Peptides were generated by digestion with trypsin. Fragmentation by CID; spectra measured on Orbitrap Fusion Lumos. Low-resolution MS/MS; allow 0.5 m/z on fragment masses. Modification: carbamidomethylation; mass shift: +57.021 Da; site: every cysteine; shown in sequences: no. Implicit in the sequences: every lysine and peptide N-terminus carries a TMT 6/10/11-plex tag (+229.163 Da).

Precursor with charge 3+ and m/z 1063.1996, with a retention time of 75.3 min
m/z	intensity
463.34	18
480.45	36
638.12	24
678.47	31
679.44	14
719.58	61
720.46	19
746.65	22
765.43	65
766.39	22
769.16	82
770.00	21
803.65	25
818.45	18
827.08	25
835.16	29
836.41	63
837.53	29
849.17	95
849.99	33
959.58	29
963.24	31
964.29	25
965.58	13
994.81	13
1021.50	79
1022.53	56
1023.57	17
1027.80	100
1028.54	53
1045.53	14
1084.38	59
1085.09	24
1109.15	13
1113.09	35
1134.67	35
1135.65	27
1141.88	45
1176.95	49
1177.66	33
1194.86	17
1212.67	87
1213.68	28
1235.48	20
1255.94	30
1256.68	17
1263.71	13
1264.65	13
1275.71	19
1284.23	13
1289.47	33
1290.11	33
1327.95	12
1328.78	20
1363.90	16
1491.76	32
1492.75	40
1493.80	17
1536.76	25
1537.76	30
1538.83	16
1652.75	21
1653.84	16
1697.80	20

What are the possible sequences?
KQEDGEEYVCPMELGQASGSASK (near certain)

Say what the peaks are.
* 463.34 = y2
* 480.45 = b4 2+
* 638.12 = b7 2+
* 678.47 = y5
* 679.44 = y5 isotope
* 719.58 = b8 2+
* 746.65 = y13 2+
* 765.43 = y6
* 766.39 = y6 isotope
* 769.16 = b9 2+
* 818.45 = y7-H2O
* 836.41 = y7
* 837.53 = y7 isotope
* 849.17 = b10 2+
* 959.58 = b4
* 963.24 = b12 2+
* 1021.50 = y9
* 1022.53 = y9 isotope
* 1027.80 = b13 2+
* 1084.38 = b14 2+
* 1134.67 = y10
* 1135.65 = y10 isotope
* 1176.95 = b16 2+
* 1255.94 = b18 2+
* 1256.68 = b7-H2O
* 1263.71 = y11
* 1264.65 = y11 isotope
* 1284.23 = b19 2+
* 1327.95 = b20 2+
* 1491.76 = y13
* 1536.76 = b9

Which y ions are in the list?
y2, y5, y6, y7, y9, y10, y11 and y13.